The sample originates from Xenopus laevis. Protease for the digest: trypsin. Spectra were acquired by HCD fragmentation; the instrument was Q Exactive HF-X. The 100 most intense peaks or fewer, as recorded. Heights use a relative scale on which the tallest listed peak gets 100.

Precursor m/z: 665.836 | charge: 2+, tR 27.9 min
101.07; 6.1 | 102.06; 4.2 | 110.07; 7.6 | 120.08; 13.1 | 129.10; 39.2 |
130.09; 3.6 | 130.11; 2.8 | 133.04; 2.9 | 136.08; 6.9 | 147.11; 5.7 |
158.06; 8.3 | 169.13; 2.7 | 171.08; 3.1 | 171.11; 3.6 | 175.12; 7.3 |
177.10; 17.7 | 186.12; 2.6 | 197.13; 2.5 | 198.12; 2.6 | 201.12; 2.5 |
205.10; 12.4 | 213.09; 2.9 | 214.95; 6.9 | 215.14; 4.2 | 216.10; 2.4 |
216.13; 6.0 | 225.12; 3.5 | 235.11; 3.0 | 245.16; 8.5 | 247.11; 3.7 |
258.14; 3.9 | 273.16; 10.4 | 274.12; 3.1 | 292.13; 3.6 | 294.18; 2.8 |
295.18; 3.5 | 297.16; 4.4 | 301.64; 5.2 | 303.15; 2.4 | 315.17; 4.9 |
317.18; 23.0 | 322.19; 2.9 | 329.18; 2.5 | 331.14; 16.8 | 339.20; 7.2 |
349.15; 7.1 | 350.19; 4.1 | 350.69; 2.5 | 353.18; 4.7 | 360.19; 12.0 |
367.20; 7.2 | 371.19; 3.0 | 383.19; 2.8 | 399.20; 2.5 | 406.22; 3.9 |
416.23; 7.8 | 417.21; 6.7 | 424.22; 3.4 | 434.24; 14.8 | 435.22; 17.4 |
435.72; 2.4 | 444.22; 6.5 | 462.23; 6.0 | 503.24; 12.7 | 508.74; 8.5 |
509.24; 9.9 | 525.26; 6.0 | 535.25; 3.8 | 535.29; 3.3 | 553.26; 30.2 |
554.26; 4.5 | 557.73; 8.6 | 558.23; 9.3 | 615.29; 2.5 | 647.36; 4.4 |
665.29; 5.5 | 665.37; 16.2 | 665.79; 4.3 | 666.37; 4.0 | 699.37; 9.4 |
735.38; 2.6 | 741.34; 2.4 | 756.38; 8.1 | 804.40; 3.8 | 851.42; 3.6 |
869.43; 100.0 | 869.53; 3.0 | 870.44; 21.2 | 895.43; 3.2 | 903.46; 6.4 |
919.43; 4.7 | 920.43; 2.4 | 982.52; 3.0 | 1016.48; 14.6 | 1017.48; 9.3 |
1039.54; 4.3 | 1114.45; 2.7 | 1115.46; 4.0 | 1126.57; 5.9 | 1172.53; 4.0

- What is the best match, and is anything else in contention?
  {"GFSGLP(ox)GPVGEP(ox)GK": 0.90}

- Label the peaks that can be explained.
  102.06,immonium E
120.08,immonium F
129.10,y1-H2O
130.09,y1-NH3
130.11,y1-H2O isotope
147.11,y1
169.13,int. PV-CO
171.08,int. P(ox)G
171.11,int. GL
177.10,a2
186.12,y2-H2O
197.13,int. PV
205.10,b2
235.11,int. FS
258.14,int. SGL
274.12,b3-H2O
292.13,b3
317.18,y3
331.14,b4-H2O
349.15,b4
350.19,y7++
350.69,y7++ isotope
367.20,int. P(ox)GPV
371.19,int. SGLP(ox)
383.19,int. PVGE
424.22,int. P(ox)GPVG
434.24,a5
435.22,y9++
435.72,y9++ isotope
444.22,b5-H2O
462.23,b5
503.24,y5
553.26,int. P(ox)GPVGE
554.26,int. P(ox)GPVGE isotope
699.37,y7
756.38,y8
851.42,y9-H2O
869.43,y9
870.44,y9 isotope
982.52,y10
1039.54,y11
1126.57,y12

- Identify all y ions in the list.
  y1, y3, y5, y7, y8, y9, y10, y11 and y12.